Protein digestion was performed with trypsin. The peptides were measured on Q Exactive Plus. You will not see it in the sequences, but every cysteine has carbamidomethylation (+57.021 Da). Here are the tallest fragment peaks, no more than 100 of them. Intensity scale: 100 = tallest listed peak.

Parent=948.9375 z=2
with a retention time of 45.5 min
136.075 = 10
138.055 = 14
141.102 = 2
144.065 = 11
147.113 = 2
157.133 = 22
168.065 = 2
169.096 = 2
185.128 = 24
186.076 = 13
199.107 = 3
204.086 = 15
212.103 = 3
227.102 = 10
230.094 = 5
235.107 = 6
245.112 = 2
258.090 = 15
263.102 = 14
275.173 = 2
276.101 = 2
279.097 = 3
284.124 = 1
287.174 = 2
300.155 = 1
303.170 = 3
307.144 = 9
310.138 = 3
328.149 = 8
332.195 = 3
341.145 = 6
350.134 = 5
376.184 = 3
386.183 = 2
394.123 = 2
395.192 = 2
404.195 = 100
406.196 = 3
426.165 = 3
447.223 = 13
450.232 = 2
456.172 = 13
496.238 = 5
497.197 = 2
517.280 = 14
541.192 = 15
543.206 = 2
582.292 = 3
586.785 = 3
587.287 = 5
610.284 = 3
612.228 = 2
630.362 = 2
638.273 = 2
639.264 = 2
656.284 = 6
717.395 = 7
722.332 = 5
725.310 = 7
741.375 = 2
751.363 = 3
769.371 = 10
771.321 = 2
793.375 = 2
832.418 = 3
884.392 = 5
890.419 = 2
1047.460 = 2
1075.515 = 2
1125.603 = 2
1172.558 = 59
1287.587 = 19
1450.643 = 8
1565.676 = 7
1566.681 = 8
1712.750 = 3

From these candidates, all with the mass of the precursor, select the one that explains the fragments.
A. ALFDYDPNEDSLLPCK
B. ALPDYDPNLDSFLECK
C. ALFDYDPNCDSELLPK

(A)
b and y ion matches: 19 for A, 4 for B and 13 for C.

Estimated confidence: 99%
Peak identities:
| m/z | ion |
|---|---|
| 404.195 | y3 |
| 1172.558 | y10 |
| 185.128 | b2 |
| 157.133 | a2 |
| 1287.587 | y11 |
| 541.192 | int. FDYD |
| 258.090 | int. PC |
| 263.102 | int. FD |
| 517.280 | y4 |
| 447.223 | b4 |
| 456.172 | int. DPNE |
| 136.075 | imm(Y) |
| 307.144 | y2 |
| 1450.643 | y12 |
| 1566.681 | y13 iso1 |
| 725.310 | b6 |
| 717.395 | y6 |
| 1565.676 | y13 |
| 235.107 | int. FD-CO |
| 656.284 | int. PNEDSL |
| 341.145 | int. PNE |
| 230.094 | int. PC-CO |
| 279.097 | int. DY |
| 1712.750 | y14 |
| 586.785 | y10²⁺ |
| 332.195 | b3 |
| 832.418 | y7 |
| 610.284 | b5 |
| 582.292 | a5 |
| 212.103 | int. PN |
| 426.165 | int. FDY |
| 376.184 | int. LFD |
| 1075.515 | y9 |
| 543.206 | int. PNEDS |
| 147.113 | y1 |
| 630.362 | y5 |
| 394.123 | int. DYD |
| 386.183 | y3-H2O |